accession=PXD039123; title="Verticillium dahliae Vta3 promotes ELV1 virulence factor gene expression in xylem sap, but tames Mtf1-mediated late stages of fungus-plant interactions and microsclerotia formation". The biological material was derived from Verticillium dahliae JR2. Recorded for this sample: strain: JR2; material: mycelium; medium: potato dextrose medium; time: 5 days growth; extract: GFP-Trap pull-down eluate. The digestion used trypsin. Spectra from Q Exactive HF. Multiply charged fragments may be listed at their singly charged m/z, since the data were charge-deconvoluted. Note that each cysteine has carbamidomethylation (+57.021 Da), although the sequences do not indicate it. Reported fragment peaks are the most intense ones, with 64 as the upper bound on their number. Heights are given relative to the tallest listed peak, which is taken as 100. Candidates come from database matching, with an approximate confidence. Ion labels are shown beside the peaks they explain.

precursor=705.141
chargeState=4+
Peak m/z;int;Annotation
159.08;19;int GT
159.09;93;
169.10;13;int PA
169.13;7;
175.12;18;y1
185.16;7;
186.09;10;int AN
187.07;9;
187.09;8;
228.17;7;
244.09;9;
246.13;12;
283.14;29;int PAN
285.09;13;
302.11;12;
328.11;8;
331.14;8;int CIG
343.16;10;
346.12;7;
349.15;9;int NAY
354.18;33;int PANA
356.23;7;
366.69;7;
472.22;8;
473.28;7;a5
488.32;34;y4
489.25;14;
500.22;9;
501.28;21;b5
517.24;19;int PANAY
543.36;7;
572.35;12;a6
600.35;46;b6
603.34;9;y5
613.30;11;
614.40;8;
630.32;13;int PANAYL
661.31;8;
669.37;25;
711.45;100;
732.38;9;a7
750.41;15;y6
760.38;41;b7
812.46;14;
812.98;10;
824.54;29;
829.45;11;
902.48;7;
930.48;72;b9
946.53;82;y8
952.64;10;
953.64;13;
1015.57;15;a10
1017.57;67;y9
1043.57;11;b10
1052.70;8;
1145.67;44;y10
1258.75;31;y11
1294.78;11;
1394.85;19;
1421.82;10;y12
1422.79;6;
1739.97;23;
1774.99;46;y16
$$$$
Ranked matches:
#1 SRGTVVCIGLPANAYLKAPVFDTVIR [0.99]
Elemental formula: C127H209N35O35S
Calculated mass: 2816.5371 Da
Explained intensity: 57%
Cleavages seen: 14 of 25
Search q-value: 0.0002
Taxon: Verticillium dahliae